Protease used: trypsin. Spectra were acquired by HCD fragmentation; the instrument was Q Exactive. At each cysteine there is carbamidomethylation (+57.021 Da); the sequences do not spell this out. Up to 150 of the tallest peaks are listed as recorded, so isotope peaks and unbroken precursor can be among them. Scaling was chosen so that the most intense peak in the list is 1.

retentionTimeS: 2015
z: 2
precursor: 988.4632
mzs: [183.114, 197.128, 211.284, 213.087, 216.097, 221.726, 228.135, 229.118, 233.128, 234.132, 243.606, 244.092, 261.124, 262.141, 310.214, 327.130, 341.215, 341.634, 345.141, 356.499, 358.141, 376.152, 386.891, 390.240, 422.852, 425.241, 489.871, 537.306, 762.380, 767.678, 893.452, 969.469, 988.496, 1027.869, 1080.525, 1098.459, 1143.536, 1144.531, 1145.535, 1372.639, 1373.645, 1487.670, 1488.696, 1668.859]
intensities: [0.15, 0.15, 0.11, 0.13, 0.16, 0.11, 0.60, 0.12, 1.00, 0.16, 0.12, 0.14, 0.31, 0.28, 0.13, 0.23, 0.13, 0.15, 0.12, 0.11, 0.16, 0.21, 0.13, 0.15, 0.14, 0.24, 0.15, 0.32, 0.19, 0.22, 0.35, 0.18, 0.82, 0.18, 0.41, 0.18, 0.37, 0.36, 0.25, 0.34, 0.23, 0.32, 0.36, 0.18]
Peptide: INPYN(deam)GATSYNQNFKDK as its M+1 isotope, 85%
PTMs: deamidation on N5 | Theoretical neutral mass: 1973.9119 Da | Matched intensity: 39% | Neutral mass: 1974.912 Da (M+1 peak)
Explained peaks: 228.135 = b(2)+ | 1143.536 = y(9)+ | 1144.531 = y(9)+ 13C | 893.452 = y(7)+ | 1372.639 = y(12)+ | 537.306 = y(4)+ | 1487.670 = y(13)+ | 262.141 = y(2)+ | 1145.535 = y(9)+ 13C2 | 1373.645 = y(12)+ 13C | 376.152 = internal-PYN(deam) | 762.380 = y(6)-NH3+ | 390.240 = y(3)+ | 244.092 = internal-N(deam)GA | 345.141 = internal-N(deam)GAT